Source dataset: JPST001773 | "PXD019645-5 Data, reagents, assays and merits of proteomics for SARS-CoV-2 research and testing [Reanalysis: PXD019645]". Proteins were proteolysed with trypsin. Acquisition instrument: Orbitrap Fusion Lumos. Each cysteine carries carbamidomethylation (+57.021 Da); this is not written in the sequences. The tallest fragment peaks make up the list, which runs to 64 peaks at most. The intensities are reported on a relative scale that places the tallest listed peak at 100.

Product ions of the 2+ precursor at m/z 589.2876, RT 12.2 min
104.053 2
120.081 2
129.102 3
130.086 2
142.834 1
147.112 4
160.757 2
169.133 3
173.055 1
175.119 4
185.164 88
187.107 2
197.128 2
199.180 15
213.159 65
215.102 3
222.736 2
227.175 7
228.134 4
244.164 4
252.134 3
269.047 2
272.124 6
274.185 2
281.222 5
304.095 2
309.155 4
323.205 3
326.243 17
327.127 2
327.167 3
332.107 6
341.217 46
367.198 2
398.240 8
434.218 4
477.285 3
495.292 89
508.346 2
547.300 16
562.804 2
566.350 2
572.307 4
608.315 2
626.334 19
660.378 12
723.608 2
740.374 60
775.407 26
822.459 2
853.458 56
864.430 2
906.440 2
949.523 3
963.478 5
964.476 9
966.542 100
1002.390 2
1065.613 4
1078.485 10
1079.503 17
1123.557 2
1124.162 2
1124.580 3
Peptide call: VDGMDILCVR
Probability correct: 0.90
Molecular formula: C48H84N14O16S2; Monoisotopic mass: 1176.5631 Da; Matched intensity: 12%; Bond coverage: 9 of 9; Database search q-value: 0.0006; Measured neutral mass: 1176.561 Da; Residues whose order the peaks leave open: none
Peak assignments:
104.053 2 Imm-M
120.081 2 unassigned
129.102 3 unassigned
130.086 2 unassigned
142.834 1 unassigned
147.112 4 unassigned
160.757 2 unassigned
169.133 3 unassigned
173.055 1 unassigned
175.119 4 y1
185.164 88 unassigned
187.107 2 a2
197.128 2 unassigned
199.180 15 unassigned
213.159 65 unassigned
215.102 3 b2
222.736 2 unassigned
227.175 7 unassigned
228.134 4 unassigned
244.164 4 unassigned
252.134 3 unassigned
269.047 2 unassigned
272.124 6 b3
274.185 2 y2
281.222 5 unassigned
304.095 2 unassigned
309.155 4 unassigned
323.205 3 unassigned
326.243 17 unassigned
327.127 2 unassigned
327.167 3 unassigned
332.107 6 unassigned
341.217 46 unassigned
367.198 2 unassigned
398.240 8 unassigned
434.218 4 y3
477.285 3 unassigned
495.292 89 unassigned
508.346 2 unassigned
547.300 16 y4
562.804 2 unassigned
566.350 2 unassigned
572.307 4 unassigned
608.315 2 unassigned
626.334 19 unassigned
660.378 12 y5
723.608 2 unassigned
740.374 60 unassigned
775.407 26 y6
822.459 2 unassigned
853.458 56 unassigned
864.430 2 unassigned
906.440 2 y7
949.523 3 unassigned
963.478 5 y8
964.476 9 unassigned
966.542 100 unassigned
1002.390 2 unassigned
1065.613 4 unassigned
1078.485 10 y9
1079.503 17 unassigned
1123.557 2 unassigned
1124.162 2 unassigned
1124.580 3 unassigned